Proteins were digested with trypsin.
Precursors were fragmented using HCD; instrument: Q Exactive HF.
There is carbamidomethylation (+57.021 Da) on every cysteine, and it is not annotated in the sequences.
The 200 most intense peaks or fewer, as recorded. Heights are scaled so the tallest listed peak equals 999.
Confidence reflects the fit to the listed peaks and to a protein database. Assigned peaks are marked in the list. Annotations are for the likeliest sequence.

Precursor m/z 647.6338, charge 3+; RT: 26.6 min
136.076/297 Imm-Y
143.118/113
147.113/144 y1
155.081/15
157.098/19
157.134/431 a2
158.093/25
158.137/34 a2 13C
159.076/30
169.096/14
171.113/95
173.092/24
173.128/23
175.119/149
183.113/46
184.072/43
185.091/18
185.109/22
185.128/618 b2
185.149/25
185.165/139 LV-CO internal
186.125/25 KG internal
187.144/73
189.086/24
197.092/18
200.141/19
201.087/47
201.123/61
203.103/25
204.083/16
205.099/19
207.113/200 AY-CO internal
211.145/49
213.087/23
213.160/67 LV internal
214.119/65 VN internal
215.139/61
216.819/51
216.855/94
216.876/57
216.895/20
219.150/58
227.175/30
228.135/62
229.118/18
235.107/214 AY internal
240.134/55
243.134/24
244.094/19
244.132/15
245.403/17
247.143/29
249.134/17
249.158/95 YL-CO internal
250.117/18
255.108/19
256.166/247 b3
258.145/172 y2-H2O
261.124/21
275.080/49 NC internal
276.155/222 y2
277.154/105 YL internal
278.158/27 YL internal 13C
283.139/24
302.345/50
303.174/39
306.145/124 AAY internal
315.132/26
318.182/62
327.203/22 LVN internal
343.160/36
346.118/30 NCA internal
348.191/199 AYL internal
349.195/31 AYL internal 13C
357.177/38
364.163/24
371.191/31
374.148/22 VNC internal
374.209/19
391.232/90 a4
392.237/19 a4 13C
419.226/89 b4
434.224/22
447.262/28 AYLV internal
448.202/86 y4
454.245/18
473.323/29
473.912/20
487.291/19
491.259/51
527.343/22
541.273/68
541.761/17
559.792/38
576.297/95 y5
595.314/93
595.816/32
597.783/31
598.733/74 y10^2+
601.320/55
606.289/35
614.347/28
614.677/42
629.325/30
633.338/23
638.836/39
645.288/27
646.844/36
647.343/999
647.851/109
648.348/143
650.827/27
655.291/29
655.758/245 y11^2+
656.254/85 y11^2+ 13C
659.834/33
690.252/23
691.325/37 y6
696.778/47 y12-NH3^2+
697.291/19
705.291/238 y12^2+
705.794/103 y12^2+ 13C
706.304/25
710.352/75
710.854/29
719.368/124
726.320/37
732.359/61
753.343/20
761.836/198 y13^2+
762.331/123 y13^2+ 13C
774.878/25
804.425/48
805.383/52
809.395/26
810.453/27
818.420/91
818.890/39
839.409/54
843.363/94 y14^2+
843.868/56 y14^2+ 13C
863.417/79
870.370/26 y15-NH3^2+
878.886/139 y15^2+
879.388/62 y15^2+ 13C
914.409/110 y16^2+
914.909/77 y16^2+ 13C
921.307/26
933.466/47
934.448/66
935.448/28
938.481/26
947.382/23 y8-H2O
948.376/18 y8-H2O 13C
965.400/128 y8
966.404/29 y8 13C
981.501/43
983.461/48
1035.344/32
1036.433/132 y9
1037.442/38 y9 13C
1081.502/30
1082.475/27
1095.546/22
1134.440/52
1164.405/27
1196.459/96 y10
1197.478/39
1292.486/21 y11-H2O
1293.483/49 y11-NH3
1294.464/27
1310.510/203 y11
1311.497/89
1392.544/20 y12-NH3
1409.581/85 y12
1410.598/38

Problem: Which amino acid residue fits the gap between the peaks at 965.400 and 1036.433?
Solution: Gap 71.033: alanine (A), residue mass 71.037.

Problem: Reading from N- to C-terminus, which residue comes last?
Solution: K (lysine).

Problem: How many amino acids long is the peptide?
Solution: Number of residues: 17.

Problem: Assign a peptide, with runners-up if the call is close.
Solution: LAAYLVNCACNDKGDEK (prob. 99%)
Another precursor seems to contribute: AENYVLDSATGR, 2+, precursor 648.31. Ions: y1 at 175.119, b2 at 201.087, b3 at 315.132, y5 at 491.259, y7 at 719.368, y9 at 981.501, y10 at 1095.546